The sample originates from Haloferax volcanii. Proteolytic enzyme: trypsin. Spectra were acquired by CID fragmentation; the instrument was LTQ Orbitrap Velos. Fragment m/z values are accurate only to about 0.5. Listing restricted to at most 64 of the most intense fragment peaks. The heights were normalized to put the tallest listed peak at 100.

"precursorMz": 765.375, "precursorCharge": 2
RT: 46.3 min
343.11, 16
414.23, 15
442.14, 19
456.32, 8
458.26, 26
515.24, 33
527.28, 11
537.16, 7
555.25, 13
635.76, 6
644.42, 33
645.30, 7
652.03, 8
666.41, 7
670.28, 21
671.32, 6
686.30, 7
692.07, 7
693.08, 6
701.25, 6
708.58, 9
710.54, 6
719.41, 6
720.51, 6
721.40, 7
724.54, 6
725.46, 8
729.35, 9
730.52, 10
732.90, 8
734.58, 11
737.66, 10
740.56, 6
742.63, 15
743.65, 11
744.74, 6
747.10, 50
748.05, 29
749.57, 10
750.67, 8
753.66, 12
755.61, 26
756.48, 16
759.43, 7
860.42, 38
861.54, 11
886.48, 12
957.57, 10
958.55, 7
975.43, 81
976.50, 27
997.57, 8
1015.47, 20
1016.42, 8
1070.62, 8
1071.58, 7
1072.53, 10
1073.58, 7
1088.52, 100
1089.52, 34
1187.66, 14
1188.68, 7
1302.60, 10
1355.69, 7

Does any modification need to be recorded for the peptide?
No modification to report.

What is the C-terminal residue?
R, arginine.

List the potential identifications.
1. AGVDVLDTDEGPSVR, 99%

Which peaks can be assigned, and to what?
343.11: b4 | 414.23: a5 | 442.14: b5 | 458.26: y4 | 515.24: y5 | 527.28: a6 | 537.16: b6-H2O | 555.25: b6 | 644.42: y6 | 645.30: y6 M+1 | 652.03: y12²⁺ | 670.28: b7 | 671.32: b7 M+1 | 701.25: y13²⁺ | 759.43: y7 | 860.42: y8 | 861.54: y8 M+1 | 886.48: b9 | 975.43: y9 | 976.50: y9 M+1 | 1015.47: b10 | 1016.42: b10 M+1 | 1070.62: y10-H2O | 1072.53: b11 | 1073.58: b11 M+1 | 1088.52: y10 | 1089.52: y10 M+1 | 1187.66: y11 | 1188.68: y11 M+1 | 1302.60: y12 | 1355.69: b14